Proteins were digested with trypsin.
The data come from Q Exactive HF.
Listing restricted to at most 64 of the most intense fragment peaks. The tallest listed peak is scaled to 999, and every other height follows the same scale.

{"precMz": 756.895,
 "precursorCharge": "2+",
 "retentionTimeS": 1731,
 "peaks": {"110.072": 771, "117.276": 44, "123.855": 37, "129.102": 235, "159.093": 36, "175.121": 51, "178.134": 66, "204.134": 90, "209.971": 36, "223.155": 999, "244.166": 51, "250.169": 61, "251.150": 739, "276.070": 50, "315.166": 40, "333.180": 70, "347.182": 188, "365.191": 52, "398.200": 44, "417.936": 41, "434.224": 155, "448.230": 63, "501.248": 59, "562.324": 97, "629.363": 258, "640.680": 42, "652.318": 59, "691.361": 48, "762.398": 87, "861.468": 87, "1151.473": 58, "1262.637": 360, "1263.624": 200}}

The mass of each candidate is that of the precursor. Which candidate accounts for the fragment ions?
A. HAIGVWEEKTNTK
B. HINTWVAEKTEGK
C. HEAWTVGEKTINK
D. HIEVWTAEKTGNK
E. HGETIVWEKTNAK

(B)
Matching b and y ions: 0 for A, 11 for B, 0 for C, 2 for D and 0 for E.

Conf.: secure
Peak assignments:
110.072: imm H
129.102: y1-H2O
159.093: imm W
204.134: y2
223.155: a2
251.150: b2
315.166: y3-H2O
333.180: y3
347.182: b3-H2O
365.191: b3
434.224: y4
448.230: b4-H2O
501.248: int. NTWV
562.324: y5
652.318: b5
691.361: y6
762.398: y7
861.468: y8
1262.637: y11